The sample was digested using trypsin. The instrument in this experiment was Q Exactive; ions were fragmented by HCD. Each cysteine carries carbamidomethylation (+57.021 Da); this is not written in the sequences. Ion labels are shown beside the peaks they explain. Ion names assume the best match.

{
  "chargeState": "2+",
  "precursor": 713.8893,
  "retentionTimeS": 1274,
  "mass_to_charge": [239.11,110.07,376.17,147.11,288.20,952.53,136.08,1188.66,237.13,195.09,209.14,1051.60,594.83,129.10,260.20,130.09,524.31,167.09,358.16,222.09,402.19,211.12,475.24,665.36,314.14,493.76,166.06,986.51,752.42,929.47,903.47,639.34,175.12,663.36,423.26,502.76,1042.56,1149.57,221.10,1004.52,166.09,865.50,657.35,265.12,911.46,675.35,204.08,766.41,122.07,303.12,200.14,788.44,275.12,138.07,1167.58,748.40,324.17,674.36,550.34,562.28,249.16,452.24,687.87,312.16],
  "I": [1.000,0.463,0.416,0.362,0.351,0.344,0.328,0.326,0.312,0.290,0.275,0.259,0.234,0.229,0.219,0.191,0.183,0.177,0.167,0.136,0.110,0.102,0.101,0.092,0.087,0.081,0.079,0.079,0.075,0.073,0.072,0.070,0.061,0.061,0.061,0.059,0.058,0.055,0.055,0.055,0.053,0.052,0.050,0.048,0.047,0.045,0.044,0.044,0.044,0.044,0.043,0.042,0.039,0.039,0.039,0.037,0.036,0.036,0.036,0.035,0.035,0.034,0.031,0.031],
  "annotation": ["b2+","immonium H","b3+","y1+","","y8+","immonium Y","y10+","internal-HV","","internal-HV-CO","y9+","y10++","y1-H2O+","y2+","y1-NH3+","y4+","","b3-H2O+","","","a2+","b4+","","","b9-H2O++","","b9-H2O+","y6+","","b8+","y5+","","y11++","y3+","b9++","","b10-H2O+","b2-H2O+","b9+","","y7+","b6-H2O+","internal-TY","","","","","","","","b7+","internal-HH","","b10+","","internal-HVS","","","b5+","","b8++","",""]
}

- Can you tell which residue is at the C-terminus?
  Lysine, symbol K.

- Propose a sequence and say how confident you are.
  THHVSILDTYIK
Est. probability: 99%

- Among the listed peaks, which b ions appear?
  b2, b3, b4, b5, b7, b8, b9 and b10.

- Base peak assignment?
  For m/z 239.11, the assignment is b2+: the first 2 residues (TH), charge 1+.